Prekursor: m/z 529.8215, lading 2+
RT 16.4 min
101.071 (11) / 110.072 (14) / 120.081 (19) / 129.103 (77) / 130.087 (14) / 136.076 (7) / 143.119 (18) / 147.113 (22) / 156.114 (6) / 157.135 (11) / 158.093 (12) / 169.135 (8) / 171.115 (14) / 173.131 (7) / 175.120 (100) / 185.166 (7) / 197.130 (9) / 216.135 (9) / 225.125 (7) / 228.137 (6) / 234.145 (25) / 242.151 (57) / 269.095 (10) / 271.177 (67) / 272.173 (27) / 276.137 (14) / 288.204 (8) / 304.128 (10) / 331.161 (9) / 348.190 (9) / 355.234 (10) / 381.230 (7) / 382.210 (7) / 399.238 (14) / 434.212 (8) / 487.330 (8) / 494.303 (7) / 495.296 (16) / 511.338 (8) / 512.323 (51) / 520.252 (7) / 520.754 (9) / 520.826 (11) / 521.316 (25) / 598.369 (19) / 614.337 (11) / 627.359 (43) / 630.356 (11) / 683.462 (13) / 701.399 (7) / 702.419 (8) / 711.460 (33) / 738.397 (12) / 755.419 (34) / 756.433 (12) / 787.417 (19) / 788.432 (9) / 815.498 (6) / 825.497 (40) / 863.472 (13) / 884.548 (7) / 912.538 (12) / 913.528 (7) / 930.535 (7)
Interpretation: SRLLAGLNSK
Match probability: 99%
Molecular formula: C45H83N15O14
Bonds covered: 7 of 9
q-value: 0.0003
Observed mass: 1057.628 Da
Stretches of unproven order: S1-R2, L4-A5
Peak identities:
m/z 147.113: y1
m/z 234.145: y2
m/z 348.190: y3
m/z 702.419: y7
m/z 815.498: y8
m/z 271.177: b5^2
m/z 598.369: b6
m/z 711.460: b7
m/z 825.497: b8
m/z 912.538: b9
m/z 129.103: y1-H2O
m/z 130.087: y1-NH3
m/z 216.135: y2-H2O
m/z 331.161: y3-NH3
m/z 683.462: a7
m/z 242.151: int LAG
m/z 355.234: int LLAG

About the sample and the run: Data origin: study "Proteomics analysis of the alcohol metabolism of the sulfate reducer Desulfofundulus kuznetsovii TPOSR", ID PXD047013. Species of origin: Desulfofundulus sp. TPOSR. The sample: strain: TPOSR (DSM 110707); genome: GCF_011393055.1; material: cells; treatment: lactate (20 mM) as electron donor; time: mid-exponential phase. The proteins were cleaved with trypsin. Mass spectrometer: Orbitrap Exploris 480. Fragmentation method: HCD.